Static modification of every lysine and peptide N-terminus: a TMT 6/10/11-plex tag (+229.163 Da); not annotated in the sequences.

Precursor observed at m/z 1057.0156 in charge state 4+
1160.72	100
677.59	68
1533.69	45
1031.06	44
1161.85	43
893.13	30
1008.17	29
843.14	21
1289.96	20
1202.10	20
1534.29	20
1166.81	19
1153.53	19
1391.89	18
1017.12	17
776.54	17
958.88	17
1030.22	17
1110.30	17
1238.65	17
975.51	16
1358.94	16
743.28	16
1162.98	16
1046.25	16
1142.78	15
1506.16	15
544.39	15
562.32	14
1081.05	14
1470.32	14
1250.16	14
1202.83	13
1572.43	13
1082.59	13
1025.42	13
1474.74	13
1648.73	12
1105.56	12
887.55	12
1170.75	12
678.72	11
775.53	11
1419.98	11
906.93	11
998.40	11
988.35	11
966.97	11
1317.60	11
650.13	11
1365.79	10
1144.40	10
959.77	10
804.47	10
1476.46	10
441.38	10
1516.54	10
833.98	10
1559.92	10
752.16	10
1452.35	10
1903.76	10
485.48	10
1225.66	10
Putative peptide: ASITENGGAEEESVAKEN(+0.98)GAADSSATEPTDAVDGEK
Match confidence: 0.40
Not ruled out: ASITEN(+0.98)GGAEEESVAKENGAADSSATEPTDAVDGEK (0.15); ASITENGGAEEESVAKENGAADSSATEPTDAVDGEK with an M+1 precursor (0.10)
Precursor neutral mass: 4224.033 Da
Ions assigned for the leading candidate:
1160.72	100 <y9>
677.59	68 <y4>
1533.69	45 <y26++ or b27++>
1031.06	44 <unknown>
1161.85	43 <y9 M+1>
893.13	30 <unknown>
1008.17	29 <unknown>
843.14	21 <unknown>
1289.96	20 <y10>
1202.10	20 <unknown>
1534.29	20 <unknown>
1166.81	19 <unknown>
1153.53	19 <unknown>
1391.89	18 <unknown>
1017.12	17 <unknown>
776.54	17 <y5>
958.88	17 <unknown>
1030.22	17 <unknown>
1110.30	17 <unknown>
1238.65	17 <unknown>
975.51	16 <y18++>
1358.94	16 <unknown>
743.28	16 <unknown>
1162.98	16 <unknown>
1046.25	16 <unknown>
1142.78	15 <y9-H2O or b10-NH3>
1506.16	15 <unknown>
544.39	15 <y3-H2O>
562.32	14 <y3>
1081.05	14 <unknown>
1470.32	14 <unknown>
1250.16	14 <unknown>
1202.83	13 <b20++>
1572.43	13 <unknown>
1082.59	13 <unknown>
1025.42	13 <unknown>
1474.74	13 <unknown>
1648.73	12 <unknown>
1105.56	12 <unknown>
887.55	12 <unknown>
1170.75	12 <unknown>
678.72	11 <y4 M+1>
775.53	11 <unknown>
1419.98	11 <unknown>
906.93	11 <unknown>
998.40	11 <unknown>
988.35	11 <unknown>
966.97	11 <unknown>
1317.60	11 <unknown>
650.13	11 <unknown>
1365.79	10 <unknown>
1144.40	10 <unknown>
959.77	10 <unknown>
804.47	10 <unknown>
1476.46	10 <unknown>
441.38	10 <unknown>
1516.54	10 <unknown>
833.98	10 <unknown>
1559.92	10 <unknown>
752.16	10 <unknown>
1452.35	10 <unknown>
1903.76	10 <unknown>
485.48	10 <unknown>
1225.66	10 <unknown>

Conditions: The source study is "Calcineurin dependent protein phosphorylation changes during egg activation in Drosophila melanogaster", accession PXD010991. Organism: Drosophila melanogaster. Recorded for this sample: material: mature oocytes and activated unfertilized eggs (mixed in TMT set); extract: global proteome (high-pH reversed-phase fractions combined); mixed conditions: control and calcineurin-perturbed germline, oocyte and activated egg. The digesting enzyme was trypsin. The mass spectrometer used for acquisition was Orbitrap Fusion. Fragments were measured at unit resolution, so match them within 0.5 m/z.